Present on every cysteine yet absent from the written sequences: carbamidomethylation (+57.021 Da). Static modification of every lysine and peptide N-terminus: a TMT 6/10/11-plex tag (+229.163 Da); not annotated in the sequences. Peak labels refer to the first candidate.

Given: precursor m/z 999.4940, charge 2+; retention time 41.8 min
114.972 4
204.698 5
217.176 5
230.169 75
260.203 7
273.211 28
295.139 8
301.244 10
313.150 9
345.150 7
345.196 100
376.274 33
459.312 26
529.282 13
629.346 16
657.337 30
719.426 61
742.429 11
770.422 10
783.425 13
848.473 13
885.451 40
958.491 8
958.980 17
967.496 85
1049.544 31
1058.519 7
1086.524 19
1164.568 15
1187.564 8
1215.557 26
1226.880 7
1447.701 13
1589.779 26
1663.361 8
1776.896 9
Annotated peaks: y1 +K = 376.27, y4 +PYM[+15.9949] = 783.43, b1 +D = 345.20, b3 +PS = 529.28, b4 +Q = 657.34, b5 +I = 770.42, b6 +D = 885.45, b8 +SN = 1086.52, b9 +E = 1215.56, y2-CH4SO = 459.31, y4-CH4SO = 719.43, y5-CH4SO = 848.47, y7-CH4SO = 1049.54, y8-CH4SO = 1164.57, a4 = 629.35, a5 = 742.43, a9 = 1187.56, prec-CH4SO++ = 967.50, PSQ-H2O internal = 295.14, PSQ internal = 313.15, cleaved tag = 230.17
Plausible peptides:
1. DPSQIDSNEPYM[+15.9949]K | 99%
Elemental formula: C80[13C]8H138N18[15N]2O30S; Calculated monoisotopic mass: 1996.9818 Da; Mass error: -4.2 ppm; Backbone bonds with an ion: 8 of 12; Species: Mus musculus; Precursor neutral mass: 1996.973 Da

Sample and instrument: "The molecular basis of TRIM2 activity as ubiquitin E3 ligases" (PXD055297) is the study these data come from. The study's record names Homo sapiens and Mus musculus. Conditions of this sample: method: TMT isobaric labelling, high pH reversed-phase fractionation, nanoLC-MS/MS DDA; fraction: fraction 7. Digestion protease: trypsin. Peptide fragmentation: HCD.